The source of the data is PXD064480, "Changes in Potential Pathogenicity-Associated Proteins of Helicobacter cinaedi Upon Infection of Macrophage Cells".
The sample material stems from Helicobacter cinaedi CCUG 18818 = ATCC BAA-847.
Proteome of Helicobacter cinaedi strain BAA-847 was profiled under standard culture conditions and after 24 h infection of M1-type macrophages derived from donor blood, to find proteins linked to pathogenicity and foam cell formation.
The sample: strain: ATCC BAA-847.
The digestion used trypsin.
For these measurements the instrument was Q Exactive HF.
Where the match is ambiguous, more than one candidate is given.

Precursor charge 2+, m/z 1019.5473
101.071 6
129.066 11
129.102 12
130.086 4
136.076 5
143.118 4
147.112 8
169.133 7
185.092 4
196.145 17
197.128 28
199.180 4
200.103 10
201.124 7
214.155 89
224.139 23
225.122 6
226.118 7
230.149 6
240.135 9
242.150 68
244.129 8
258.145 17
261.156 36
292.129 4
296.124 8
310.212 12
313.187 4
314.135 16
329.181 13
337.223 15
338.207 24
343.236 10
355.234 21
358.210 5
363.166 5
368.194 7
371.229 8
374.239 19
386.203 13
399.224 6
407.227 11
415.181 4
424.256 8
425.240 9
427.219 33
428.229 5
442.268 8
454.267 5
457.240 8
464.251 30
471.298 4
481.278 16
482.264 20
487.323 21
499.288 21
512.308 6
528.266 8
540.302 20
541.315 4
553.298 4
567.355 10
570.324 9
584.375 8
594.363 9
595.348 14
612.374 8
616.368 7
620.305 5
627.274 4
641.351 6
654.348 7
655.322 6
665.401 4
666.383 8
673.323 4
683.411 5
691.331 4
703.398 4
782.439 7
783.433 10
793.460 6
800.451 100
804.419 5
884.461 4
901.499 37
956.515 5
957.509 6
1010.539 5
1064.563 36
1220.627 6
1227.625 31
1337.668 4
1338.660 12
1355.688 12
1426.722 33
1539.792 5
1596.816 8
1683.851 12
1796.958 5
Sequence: QIISGIAQYYTPSELINK - 99%
Mass error: +0.9 ppm | Backbone bonds with an ion: 16 of 17 | Organism: Helicobacter cinaedi | Precursor neutral mass: 2037.080 Da | Residues the ladder does not order: Q1-I2
Assignments: 101.071 = a1 | 129.102 = y1-H2O | 130.086 = y1-NH3 | 136.076 = Y immonium | 147.112 = y1 | 185.092 = internal PS | 200.103 = internal AQ | 201.124 = internal IS | 214.155 = a2 | 224.139 = b2-H2O | 225.122 = b2-NH3 | 240.135 = internal ISG-H2O | 242.150 = b2 | 244.129 = y2-NH3 | 258.145 = internal ISG | 261.156 = y2 | 292.129 = internal QY | 296.124 = internal PSE-H2O | 313.187 = internal IAQ | 314.135 = internal PSE | 329.181 = internal SGIA | 337.223 = b3-H2O | 338.207 = b3-NH3 | 355.234 = b3 | 363.166 = internal AQY | 371.229 = internal IISG | 374.239 = y3 | 415.181 = internal TPSE | 424.256 = b4-H2O | 425.240 = b4-NH3 | 427.219 = internal PSEL | 442.268 = b4 | 481.278 = b5-H2O | 482.264 = b5-NH3 | 487.323 = y4 | 499.288 = b5 | 540.302 = internal PSELI | 584.375 = a6 | 594.363 = b6-H2O | 595.348 = b6-NH3 | 612.374 = b6 | 616.368 = y5 | 654.348 = internal PSELIN | 665.401 = b7-H2O | 666.383 = b7-NH3 | 683.411 = b7 | 703.398 = y6 | 782.439 = y7-H2O | 783.433 = y7-NH3 | 793.460 = b8-H2O | 800.451 = y7 | 901.499 = y8 | 956.515 = b9-H2O | 957.509 = b9-NH3 | 1010.539 = p-H2O²⁺ | 1064.563 = y9 | 1220.627 = b11-H2O | 1227.625 = y10 | 1337.668 = y11-H2O | 1338.660 = y11-NH3 | 1355.688 = y11 | 1426.722 = y12 | 1539.792 = y13 | 1596.816 = y14 | 1683.851 = y15 | 1796.958 = y16